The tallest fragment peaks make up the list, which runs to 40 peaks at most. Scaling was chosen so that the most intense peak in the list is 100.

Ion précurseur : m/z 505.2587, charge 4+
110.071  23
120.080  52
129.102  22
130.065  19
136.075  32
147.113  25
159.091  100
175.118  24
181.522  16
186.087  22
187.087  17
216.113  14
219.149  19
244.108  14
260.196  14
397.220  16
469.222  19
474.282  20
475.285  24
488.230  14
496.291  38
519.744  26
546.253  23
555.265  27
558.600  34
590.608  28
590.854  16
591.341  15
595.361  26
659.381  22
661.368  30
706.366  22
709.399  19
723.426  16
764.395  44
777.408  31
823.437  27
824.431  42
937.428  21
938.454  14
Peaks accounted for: H immonium (110.071); y1-H2O (129.102); y1 (147.113); W immonium (159.091); GW-CO internal (216.113); GW internal (244.108); y2 (260.196); y8++ (469.222); b4 (496.291); y9++ (519.744); y10-H2O++ (546.253); y10++ (555.265); y5 (591.341); b5 (595.361); y6 (706.366); b7 (723.426); y7 (777.408); y8 (937.428)
Call: VPLWVAGWATC(cam)ADGHHIK
Probability: 99%
Modifications: carbamidomethylation on C11; Elemental formula: C93H136N26O23S; Calculated monoisotopic mass: 2016.9992 Da; Precursor mass error: +3.2 ppm; Backbone bonds with an ion: 11 of 17; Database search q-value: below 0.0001; Protein match: Phospholipase, patatin family protein (TGME49_254420, S8GT11); Location: 957-974; Organism: Toxoplasma gondii; Order not shown by the fragments: V1-W4, A6-G7, G14-H16

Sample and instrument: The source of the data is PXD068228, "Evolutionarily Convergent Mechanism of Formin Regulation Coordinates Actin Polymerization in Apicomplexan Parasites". Biological source: Toxoplasma gondii ME49. Experimental condition: strain: ME49; extract: in-gel tryptic digest. Proteins were proteolysed with trypsin. Instrument for these spectra: Orbitrap Eclipse.